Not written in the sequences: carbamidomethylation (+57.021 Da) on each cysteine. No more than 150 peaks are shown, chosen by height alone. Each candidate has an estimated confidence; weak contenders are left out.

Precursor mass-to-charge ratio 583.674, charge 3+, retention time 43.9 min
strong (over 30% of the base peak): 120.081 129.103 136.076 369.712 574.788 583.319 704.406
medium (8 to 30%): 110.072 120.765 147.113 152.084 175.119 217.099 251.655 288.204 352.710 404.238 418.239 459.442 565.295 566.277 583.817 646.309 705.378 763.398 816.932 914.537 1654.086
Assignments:
- y1+ +K, 147.11
- y6+, 704.41
- y6++, 352.71
- b7++, 369.71
- b8++ +P, 418.24
- y1-H2O+, 129.10
- immonium F, 120.08
First choice: GQDIKVPPPLPQFGKK
How sure: 90%
Mods: none; Calculated monoisotopic mass: 1747.9985 Da; Matched intensity: 41%; Cleavages seen: 4 of 15; Protein match: Creatine kinase S-type, mitochondrial (CKMT2, P17540); Residues: 404-419; Organism: Homo sapiens; Order not shown by the fragments: G1-P7, P9-L10, P11-K15

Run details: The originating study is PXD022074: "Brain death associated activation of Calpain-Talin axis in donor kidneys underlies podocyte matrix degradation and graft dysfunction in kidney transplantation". The biological material was derived from Homo sapiens. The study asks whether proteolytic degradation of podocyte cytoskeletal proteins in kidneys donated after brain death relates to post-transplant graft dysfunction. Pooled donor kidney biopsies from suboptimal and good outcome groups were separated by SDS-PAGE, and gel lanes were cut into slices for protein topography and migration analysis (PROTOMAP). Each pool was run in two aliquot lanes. Conditions of this sample: run type: fraction series; material: kidney cortex biopsy, pooled; fraction: gel slice 15. Digested with trypsin. Instrument: Q Exactive HF.